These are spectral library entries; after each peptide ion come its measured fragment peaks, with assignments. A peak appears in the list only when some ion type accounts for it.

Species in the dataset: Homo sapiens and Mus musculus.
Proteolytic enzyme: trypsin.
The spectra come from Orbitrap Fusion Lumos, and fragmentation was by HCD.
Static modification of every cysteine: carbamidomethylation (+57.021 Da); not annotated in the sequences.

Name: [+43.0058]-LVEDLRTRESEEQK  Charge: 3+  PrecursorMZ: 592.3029
147.112/20.4 y1
157.097/15.1 b1
257.160/12.4 y2-H2O
258.144/21.5 y2-NH3
275.171/16.5 y2
586.627/100.0 precursor-NH3^3+
629.330/7.8 y10-H2O^2+
629.826/12.7 y10-NH3^2+
638.336/23.8 y10^2+
686.346/13.2 b11^2+
687.337/9.0 y11-NH3^2+
695.849/7.0 y11^2+
742.355/29.1 b12-NH3^2+
742.856/31.6 b12-NH3^2+ M+1
750.868/74.1 b12^2+
760.369/17.8 y12^2+
760.872/19.0 y12^2+ M+1
800.900/12.1 y13-H2O^2+
801.395/27.0 y13-NH3^2+
806.386/17.4 b13-NH3^2+
809.905/31.8 y13^2+
814.897/41.8 b13^2+
815.396/51.7 b13^2+ M+1
Estimated probability: 0.90

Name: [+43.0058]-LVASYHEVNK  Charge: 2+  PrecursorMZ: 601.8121
147.113/20.3 y1
157.097/38.0 b1
201.123/4.7 int. EV-CO
228.170/3.8 a2
229.118/5.6 int. EV
256.165/40.4 b2
258.145/7.1 int. VAS
261.156/12.4 y2
267.109/4.5 int. HE
327.203/15.9 b3
360.223/6.9 y3
396.223/5.1 b4-H2O
414.236/4.0 b4
438.714/11.8 y7^2+
474.236/21.7 y8^2+
489.267/10.4 y4
514.762/5.2 y9-H2O^2+
517.205/5.5 int. SYHE
523.767/22.5 y9^2+
592.801/15.4 precursor-H2O^2+
626.326/20.6 y5
789.391/20.7 y6
843.396/8.6 b7
876.420/52.9 y7
929.443/7.6 y8-H2O
930.431/8.5 y8-NH3
942.466/7.7 b8
947.457/100.0 y8
1028.515/4.2 y9-H2O
1046.524/28.9 y9
1056.509/5.9 b9
Estimated probability: 0.85

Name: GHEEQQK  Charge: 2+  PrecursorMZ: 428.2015
147.113/16.4 y1
167.093/36.3 a2
195.088/100.0 b2
257.161/7.5 y2-H2O
258.145/15.0 y2-NH3
275.172/10.5 y2
306.120/6.1 b3-H2O
324.131/27.2 b3
385.220/7.9 y3-H2O
386.204/9.6 y3-NH3
391.178/5.5 y6-NH3^2+
399.691/36.6 y6^2+
403.230/6.1 y3
419.689/10.1 precursor-NH3^2+
435.162/5.6 b4-H2O
453.173/19.8 b4
514.263/5.8 y4-H2O
532.273/17.3 y4
563.221/6.0 b5-H2O
581.232/24.2 b5
643.305/16.6 y5-H2O
644.290/11.0 y5-NH3
661.315/84.5 y5
692.264/5.4 b6-NH3
709.290/8.1 b6
Estimated probability: 0.99